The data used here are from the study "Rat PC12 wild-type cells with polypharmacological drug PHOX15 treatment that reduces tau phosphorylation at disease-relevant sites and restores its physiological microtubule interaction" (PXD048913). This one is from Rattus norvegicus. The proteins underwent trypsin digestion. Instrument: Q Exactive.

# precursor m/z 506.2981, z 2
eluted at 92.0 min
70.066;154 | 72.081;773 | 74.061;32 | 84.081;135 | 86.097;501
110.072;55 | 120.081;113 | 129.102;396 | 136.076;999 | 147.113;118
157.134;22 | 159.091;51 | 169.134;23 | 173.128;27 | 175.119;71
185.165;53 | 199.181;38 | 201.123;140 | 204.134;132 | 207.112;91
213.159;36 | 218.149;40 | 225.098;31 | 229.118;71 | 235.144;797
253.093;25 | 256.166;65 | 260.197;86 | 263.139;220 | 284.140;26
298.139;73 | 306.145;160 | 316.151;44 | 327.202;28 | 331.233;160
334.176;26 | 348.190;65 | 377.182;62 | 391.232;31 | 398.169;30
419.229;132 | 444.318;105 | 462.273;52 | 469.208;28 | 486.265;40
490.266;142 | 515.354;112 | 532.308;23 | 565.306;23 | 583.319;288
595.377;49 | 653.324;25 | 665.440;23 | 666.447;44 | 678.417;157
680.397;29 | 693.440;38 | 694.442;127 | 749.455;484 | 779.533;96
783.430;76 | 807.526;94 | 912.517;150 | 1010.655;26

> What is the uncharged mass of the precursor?
From (m/z − 1.00728) × 2 we get 1010.582 Da.

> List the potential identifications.
VYAYALALK (confidence 99%)

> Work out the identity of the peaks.
72.081 = imm. V | 84.081 = imm. K-NH3 | 86.097 = imm. L/I | 129.102 = y1-H2O | 136.076 = imm. Y | 147.113 = y1 | 235.144 = a2 | 256.166 = internal ALA | 260.197 = y2 | 263.139 = b2 | 306.145 = internal AYA | 331.233 = y3 | 334.176 = b3 | 348.190 = internal YAL | 398.169 = internal YAY | 419.229 = internal AYAL | 444.318 = y4 | 469.208 = internal YAYA | 515.354 = y5 | 678.417 = y6 | 749.455 = y7 | 912.517 = y8

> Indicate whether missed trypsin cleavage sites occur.
No missed cleavages.

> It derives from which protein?
ADP-sugar pyrophosphatase (Nudt5, Q6AY63), residues 197 to 205.

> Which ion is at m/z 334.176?
m/z 334.176 is labelled b3, which refers to the first 3 residues (VYA), charge 1+.

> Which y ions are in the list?
y1, y2, y3, y4, y5, y6, y7 and y8.